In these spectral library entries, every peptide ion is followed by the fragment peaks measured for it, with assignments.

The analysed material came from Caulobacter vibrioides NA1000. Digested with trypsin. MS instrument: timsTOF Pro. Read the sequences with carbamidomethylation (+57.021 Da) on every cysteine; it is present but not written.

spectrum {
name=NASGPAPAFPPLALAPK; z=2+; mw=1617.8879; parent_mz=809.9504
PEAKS
	[244.162,124] y2
	[255.108,45] b3-H2O
	[285.149,68]
	[312.128,138] b4-H2O
	[313.151,37] internal ASGP
	[321.154,102]
	[337.184,71] internal PAPA
	[366.142,51]
	[368.214,34]
	[384.200,60]
	[394.177,63]
	[399.205,39]
	[403.761,85] y8²⁺
	[410.185,52]
	[411.167,51]
	[427.195,48] b5
	[428.207,48]
	[453.206,50]
	[455.261,72] internal FPPL
	[460.221,38]
	[460.262,51]
	[463.189,130]
	[480.213,122] b6-H2O
	[480.227,73]
	[481.202,513] b6-NH3
	[482.215,70]
	[483.210,81]
	[492.320,38] internal PPLAL
	[498.228,299] b6
	[499.319,66] y5
	[500.240,58]
	[513.286,64]
	[531.231,45]
	[542.273,44]
	[544.259,46]
	[561.329,227]
	[561.340,400] y11²⁺
	[569.292,47]
	[587.234,44]
	[596.858,85] y12²⁺
	[598.287,40]
	[600.314,45]
	[601.176,52]
	[620.556,64]
	[620.682,50]
	[628.312,40]
	[631.821,60]
	[642.281,60]
	[645.893,125]
	[646.880,72]
	[649.311,64]
	[656.338,58]
	[656.407,50]
	[656.805,81]
	[668.315,57]
	[673.894,70] y14²⁺
	[677.261,34]
	[695.406,64]
	[700.585,51]
	[706.284,77]
	[712.670,53]
	[717.362,45]
	[717.409,338] y15²⁺
	[718.329,51]
	[718.915,66]
	[729.611,102]
	[731.833,46]
	[744.426,107] y16-NH3²⁺
	[744.922,110] y16-NH3²⁺ 13C
	[752.891,52]
	[753.312,79]
	[753.460,58]
	[760.343,67]
	[763.740,71]
	[763.854,68]
	[775.588,54]
	[781.438,59]
	[785.413,41]
	[787.358,38]
	[795.377,35] b9-H2O
	[800.942,74] prec-H2O²⁺
	[801.448,84] prec-NH3²⁺
	[806.511,558] y8
	[807.480,57]
	[811.842,35]
	[814.391,105]
	[863.505,40]
	[879.516,58]
	[895.398,37]
	[926.554,41]
	[933.556,48]
	[953.567,44] y9
	[1028.584,48]
	[1079.564,35]
	[1119.616,38]
	[1121.668,999] y11
	[1121.720,86]
	[1122.721,109]
	[1123.073,70]
	[1618.892,533] prec
}
Conf.: 0.99

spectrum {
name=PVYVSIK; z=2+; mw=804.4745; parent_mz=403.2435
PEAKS
	[220.112,193]
	[225.154,131]
	[235.157,94]
	[242.185,156] y2-H2O
	[243.169,96] y2-NH3
	[260.197,278] y2
	[262.085,44]
	[263.137,471]
	[282.179,160]
	[298.032,57]
	[302.885,99]
	[303.781,123]
	[305.180,120] y5²⁺
	[307.172,77]
	[308.155,145]
	[312.160,118]
	[312.188,68]
	[325.185,116]
	[331.174,156]
	[332.158,580] internal YVS-H2O
	[333.137,88]
	[335.128,79]
	[339.158,101]
	[339.706,127]
	[339.727,31]
	[340.171,70]
	[347.229,690] y3
	[349.323,53]
	[350.167,213] internal YVS
	[351.163,131]
	[357.656,118]
	[360.188,298] b3
	[368.199,31]
	[379.234,147]
	[380.228,166]
	[381.254,70]
	[384.189,162]
	[386.083,90]
	[386.285,107]
	[401.210,85]
	[405.685,53]
	[419.230,166]
	[422.202,127]
	[428.180,81]
	[430.268,206]
	[431.225,315]
	[431.243,134]
	[440.237,64]
	[446.293,394] y4
	[447.222,57]
	[448.264,61]
	[449.233,68]
	[470.297,37]
	[470.334,197]
	[472.263,107]
	[474.223,61]
	[476.160,90]
	[478.263,85]
	[484.109,79]
	[484.276,116]
	[498.230,105]
	[499.298,53]
	[507.359,70]
	[512.254,101]
	[512.289,61]
	[518.303,83]
	[523.261,114]
	[528.293,77]
	[536.360,101]
	[544.318,419]
	[545.344,145]
	[546.296,289] b5
	[551.193,162]
	[560.309,68]
	[562.319,186]
	[569.337,90]
	[570.327,99]
	[572.349,96]
	[584.380,134]
	[586.305,66]
	[592.360,151]
	[594.358,134]
	[609.359,986] y5
	[610.229,83]
	[610.401,105]
	[611.362,213]
	[612.323,53]
	[621.045,31]
	[636.359,79]
	[643.248,129]
	[659.388,94] b6
	[660.337,153]
	[667.411,112]
	[677.376,61]
	[690.421,88] y6-H2O
	[691.353,31]
	[693.365,81]
	[707.417,112]
	[708.373,96]
	[708.427,999] y6
}
Conf.: 0.98

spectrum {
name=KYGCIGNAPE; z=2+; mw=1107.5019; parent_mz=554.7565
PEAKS
	[245.110,450] y2
	[246.125,17]
	[247.115,74]
	[252.131,16]
	[266.107,13]
	[316.148,97] y3
	[331.142,24] internal GCI
	[332.097,13]
	[340.155,20]
	[340.667,26]
	[349.184,16] b3
	[353.126,19]
	[354.176,24]
	[368.658,14]
	[381.121,53] internal YGC
	[383.688,13]
	[384.190,16]
	[396.135,20]
	[401.176,16]
	[402.213,13]
	[403.139,18]
	[403.190,24]
	[415.181,17]
	[422.736,13]
	[426.212,13]
	[432.705,95] b8²⁺
	[446.183,15]
	[465.205,20]
	[467.259,18]
	[470.194,61] y5-NH3
	[470.214,13]
	[487.211,22] y5
	[495.209,17]
	[495.261,19]
	[498.199,26]
	[502.204,38]
	[509.192,16]
	[509.216,71] b4
	[516.217,25]
	[517.213,25]
	[517.237,29]
	[534.266,37]
	[535.236,24]
	[545.255,18]
	[545.758,18] prec-H2O²⁺
	[546.290,24]
	[573.244,88]
	[575.272,14]
	[581.263,23]
	[588.312,22]
	[594.302,117] a5
	[605.275,15] b5-NH3
	[611.277,14]
	[622.299,203] b5
	[639.290,13]
	[648.240,43]
	[648.349,22]
	[661.307,17] b6-H2O
	[665.343,19]
	[676.321,14]
	[679.316,72] b6
	[679.346,23]
	[684.328,13]
	[689.303,16]
	[692.286,24]
	[693.347,39]
	[696.354,35]
	[705.378,35]
	[721.401,28]
	[736.302,55]
	[739.355,18]
	[748.332,18]
	[748.351,13]
	[749.367,13]
	[750.357,22]
	[751.312,15]
	[756.363,18]
	[765.384,14]
	[774.353,20]
	[776.334,84] b7-NH3
	[776.353,27]
	[793.362,148]
	[793.369,130] b7
	[794.342,14]
	[801.410,13]
	[802.359,18]
	[818.370,76]
	[818.410,17]
	[820.404,65]
	[829.364,56]
	[836.405,193] a8
	[846.374,305] b8-H2O
	[847.402,20]
	[864.401,999]
	[864.405,96] b8
	[864.429,21]
	[978.381,13]
	[1107.431,19]
	[1110.495,23]
	[1112.602,20]
}
Conf.: 0.99